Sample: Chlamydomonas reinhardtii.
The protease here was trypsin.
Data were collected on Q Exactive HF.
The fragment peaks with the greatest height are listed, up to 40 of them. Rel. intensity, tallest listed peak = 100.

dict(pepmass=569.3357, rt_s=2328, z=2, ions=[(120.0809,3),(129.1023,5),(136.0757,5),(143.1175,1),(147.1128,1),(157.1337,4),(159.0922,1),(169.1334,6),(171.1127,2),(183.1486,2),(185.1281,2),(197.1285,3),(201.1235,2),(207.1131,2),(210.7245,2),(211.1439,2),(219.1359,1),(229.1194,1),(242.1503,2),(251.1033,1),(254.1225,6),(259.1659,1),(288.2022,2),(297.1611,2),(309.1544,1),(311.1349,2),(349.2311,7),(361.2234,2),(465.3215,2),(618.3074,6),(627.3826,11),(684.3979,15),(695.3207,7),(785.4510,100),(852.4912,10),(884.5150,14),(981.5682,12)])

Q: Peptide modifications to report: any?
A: No modifications to list.

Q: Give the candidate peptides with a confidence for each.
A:
- GVPVTGPLELR: 0.99

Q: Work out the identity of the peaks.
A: a2 (129.10); int. VP-CO (169.13); int. PL-CO (183.15); int. VP (197.13); int. VT (201.12); int. PL (211.14); y2 (288.20); y5 (627.38); y6 (684.40); y7 (785.45); y8 (884.52); y9 (981.57)

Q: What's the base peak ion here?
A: The peak at m/z 785.4510 is the ion y7, which here means the last 7 residues (TGPLELR), charge 1+.

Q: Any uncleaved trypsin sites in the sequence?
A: Missed sites: 0.

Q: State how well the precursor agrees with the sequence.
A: The m/z calculates to 569.3350, so the error is +1.3 ppm.